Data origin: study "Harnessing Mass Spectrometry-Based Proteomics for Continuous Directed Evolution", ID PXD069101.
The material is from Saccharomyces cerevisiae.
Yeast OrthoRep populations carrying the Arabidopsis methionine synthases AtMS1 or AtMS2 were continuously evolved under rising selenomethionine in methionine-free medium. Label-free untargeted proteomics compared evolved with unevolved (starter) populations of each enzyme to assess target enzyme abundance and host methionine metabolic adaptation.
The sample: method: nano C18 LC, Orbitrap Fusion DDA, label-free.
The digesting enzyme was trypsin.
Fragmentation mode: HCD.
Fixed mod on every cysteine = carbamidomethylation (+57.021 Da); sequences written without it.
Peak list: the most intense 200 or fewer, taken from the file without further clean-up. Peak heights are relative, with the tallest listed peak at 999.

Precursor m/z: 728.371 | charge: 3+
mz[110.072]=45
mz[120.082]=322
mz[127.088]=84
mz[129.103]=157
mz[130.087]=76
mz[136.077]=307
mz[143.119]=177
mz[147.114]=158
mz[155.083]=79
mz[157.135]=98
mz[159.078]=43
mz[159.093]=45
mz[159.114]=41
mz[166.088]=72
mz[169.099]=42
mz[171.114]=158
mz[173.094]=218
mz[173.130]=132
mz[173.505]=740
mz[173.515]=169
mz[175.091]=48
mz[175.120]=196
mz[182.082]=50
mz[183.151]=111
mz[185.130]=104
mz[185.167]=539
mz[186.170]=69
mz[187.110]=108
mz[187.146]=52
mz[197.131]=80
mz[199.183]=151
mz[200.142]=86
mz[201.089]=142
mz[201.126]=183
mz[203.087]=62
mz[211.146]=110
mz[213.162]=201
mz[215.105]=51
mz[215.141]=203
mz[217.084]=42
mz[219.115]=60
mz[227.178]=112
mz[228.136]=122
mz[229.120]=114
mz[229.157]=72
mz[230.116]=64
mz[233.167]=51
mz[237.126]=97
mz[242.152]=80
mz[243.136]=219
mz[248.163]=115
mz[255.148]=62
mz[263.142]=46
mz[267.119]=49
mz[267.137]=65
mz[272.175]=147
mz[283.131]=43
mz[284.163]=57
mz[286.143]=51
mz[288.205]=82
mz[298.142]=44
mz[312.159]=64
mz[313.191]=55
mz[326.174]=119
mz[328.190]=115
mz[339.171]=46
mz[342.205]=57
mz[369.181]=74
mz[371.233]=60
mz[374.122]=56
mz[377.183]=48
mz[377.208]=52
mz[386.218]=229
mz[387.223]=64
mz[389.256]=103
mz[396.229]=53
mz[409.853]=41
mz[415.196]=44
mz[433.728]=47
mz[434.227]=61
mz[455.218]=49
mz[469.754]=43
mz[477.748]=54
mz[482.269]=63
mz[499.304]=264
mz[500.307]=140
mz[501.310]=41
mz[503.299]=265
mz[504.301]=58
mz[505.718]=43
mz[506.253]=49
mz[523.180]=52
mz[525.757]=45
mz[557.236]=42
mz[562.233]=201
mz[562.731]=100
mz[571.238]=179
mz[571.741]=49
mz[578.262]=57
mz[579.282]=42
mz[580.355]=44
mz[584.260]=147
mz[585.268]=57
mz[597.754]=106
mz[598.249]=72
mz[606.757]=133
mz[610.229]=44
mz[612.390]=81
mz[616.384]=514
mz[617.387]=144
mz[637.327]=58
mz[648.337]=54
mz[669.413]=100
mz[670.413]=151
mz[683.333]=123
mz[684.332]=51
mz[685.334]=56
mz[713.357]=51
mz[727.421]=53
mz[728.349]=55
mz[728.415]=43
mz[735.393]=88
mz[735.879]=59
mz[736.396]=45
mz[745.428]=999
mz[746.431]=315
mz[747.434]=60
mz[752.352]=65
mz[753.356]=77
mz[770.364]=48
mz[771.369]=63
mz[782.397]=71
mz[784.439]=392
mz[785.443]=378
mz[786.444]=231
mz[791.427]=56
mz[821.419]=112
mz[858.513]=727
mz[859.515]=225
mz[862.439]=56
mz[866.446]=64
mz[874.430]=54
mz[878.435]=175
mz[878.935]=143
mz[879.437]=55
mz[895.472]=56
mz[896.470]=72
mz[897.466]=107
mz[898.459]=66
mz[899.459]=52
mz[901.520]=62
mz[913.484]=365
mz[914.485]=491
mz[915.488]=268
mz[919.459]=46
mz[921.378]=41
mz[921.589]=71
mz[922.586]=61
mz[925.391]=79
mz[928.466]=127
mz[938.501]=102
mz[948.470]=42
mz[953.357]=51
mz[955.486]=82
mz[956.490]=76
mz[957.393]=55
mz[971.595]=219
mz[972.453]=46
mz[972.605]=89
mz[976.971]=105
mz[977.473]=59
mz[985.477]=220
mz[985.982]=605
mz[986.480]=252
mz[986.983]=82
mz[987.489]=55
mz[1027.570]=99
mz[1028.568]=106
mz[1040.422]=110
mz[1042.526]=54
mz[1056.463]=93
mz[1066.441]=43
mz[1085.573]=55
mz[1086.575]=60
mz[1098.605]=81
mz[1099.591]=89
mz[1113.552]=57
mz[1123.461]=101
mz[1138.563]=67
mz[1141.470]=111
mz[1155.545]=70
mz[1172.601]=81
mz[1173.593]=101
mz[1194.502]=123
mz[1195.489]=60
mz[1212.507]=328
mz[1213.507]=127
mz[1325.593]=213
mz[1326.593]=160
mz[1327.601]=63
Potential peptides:
* AMENNHDLDTALLELNTLR, 99%
Calculated monoisotopic mass: 2182.0688 Da | Matched intensity: 27% | Backbone bonds with an ion: 12 of 18 | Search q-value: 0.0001 | Source protein: Translation initiation factor eIF2B subunit epsilon (GCD6, P32501) | Position in protein: 556-574 | Stretches of unproven order: A1-M2, E3-L8
Fragment ions:
* 110.07 = imm(H)
* 175.09 = a2
* 175.12 = y1
* 203.09 = b2
* 288.21 = y2
* 389.26 = y3
* 503.30 = y4
* 504.30 = y4 iso1
* 562.23 = b10-H2O++
* 562.73 = b10-H2O++ iso1
* 571.24 = b10++
* 571.74 = b10++ iso1
* 597.75 = b11-H2O++
* 606.76 = b11++
* 616.38 = y5
* 617.39 = y5 iso1
* 745.43 = y6
* 746.43 = y6 iso1
* 747.43 = y6 iso2
* 858.51 = y7
* 859.52 = y7 iso1
* 925.39 = b8
* 971.60 = y8
* 972.61 = y8 iso1
* 1040.42 = b9
* 1123.46 = b10-H2O
* 1141.47 = b10
* 1194.50 = b11-H2O
* 1195.49 = b11-NH3
* 1212.51 = b11
* 1213.51 = b11 iso1
* 1325.59 = b12
* 1326.59 = b12 iso1
* 1327.60 = b12 iso2